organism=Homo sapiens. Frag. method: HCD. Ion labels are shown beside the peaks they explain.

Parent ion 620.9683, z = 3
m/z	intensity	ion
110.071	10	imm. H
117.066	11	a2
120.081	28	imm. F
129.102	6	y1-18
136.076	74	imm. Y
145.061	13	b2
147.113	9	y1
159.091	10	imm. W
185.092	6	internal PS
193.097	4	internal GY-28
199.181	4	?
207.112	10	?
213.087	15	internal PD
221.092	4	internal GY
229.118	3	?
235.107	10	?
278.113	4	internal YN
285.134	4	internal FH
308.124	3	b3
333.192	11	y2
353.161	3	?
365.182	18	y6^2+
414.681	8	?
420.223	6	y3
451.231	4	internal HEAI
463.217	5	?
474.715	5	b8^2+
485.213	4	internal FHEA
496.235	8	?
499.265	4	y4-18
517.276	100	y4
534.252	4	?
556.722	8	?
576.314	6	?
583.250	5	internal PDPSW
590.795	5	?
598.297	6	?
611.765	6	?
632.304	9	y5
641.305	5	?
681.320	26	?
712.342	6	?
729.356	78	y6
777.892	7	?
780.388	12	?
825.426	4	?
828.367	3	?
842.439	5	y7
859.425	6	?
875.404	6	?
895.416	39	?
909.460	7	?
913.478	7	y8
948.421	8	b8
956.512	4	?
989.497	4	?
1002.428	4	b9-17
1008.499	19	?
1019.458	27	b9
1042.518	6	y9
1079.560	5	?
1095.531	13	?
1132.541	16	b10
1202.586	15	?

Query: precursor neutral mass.
1859.883 Da, i.e. (m/z − 1.00728) × 3.

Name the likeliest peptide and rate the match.
SGYNLFHEAIPDPSWK (99%)

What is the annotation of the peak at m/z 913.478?
Ion: y8. m/z: 913.478. Corresponds to the last 8 residues (AIPDPSWK), charge 1+.

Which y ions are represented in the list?
y1, y2, y3, y4, y5, y6, y7, y8 and y9.

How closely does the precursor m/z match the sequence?
Theoretical m/z 620.9687; mass error -0.6 ppm.

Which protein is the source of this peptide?
D-amino-acid oxidase (DAO, P14920), residues 93 to 108.